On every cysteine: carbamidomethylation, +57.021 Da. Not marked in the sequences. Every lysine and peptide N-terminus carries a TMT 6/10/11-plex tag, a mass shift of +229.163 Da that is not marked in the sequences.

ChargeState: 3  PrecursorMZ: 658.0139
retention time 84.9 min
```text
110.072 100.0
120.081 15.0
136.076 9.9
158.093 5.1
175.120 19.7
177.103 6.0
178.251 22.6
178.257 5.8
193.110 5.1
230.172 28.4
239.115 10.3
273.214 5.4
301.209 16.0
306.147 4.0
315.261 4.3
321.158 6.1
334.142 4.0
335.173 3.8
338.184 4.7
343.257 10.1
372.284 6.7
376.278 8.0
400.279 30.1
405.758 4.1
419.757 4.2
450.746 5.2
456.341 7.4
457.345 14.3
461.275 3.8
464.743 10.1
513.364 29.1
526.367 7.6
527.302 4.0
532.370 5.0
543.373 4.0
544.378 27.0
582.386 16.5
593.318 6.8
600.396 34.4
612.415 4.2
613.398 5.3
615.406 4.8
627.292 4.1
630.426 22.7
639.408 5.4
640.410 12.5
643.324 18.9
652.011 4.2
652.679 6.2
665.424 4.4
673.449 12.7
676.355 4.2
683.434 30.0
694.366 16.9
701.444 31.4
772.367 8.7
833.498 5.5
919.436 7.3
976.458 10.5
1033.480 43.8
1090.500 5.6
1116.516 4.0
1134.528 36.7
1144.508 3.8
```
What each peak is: imm H 110.072, imm F 120.081, imm Y 136.076, y1-17 158.093, y1 175.120, intact tag 230.172, int(TH) 239.115, a1 273.214, b1 301.209, int(GFT) 306.147, y2-17 321.158, int(GFE) 334.142, y2 338.184, a2 372.284, b2 400.279, b6^2 419.757, b7-18^2 461.275, b3 513.364, b9^2 527.302, b4-18 582.386, b4 600.396, y11-18^2 627.292, y5 643.324, p-18^3 652.011, a5 673.449, b5-18 683.434, b5 701.444, y6 772.367, y7 919.436, y8 976.458, y9 1033.480, y10-18 1116.516, y10 1134.528
Best hit: AVLSTHTGGFEGFTYR
Certainty: almost certain
Mods: only the fixed ones | Elemental formula: C87[13C]4H135N22[15N]O26 | Bond coverage: 13 of 15 | Species: Desulfitobacterium hafniense | Order not shown by the fragments: G12-T14

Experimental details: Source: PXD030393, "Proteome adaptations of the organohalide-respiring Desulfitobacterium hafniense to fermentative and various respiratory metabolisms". The sample was sourced from Desulfitobacterium hafniense DCB-2. Conditions of this sample: strain: DCB-2; material: cells; extract: OFF-Gel peptide fraction; fraction: 09. enzyme=trypsin. Instrument and fragmentation method: Orbitrap Fusion Lumos, HCD.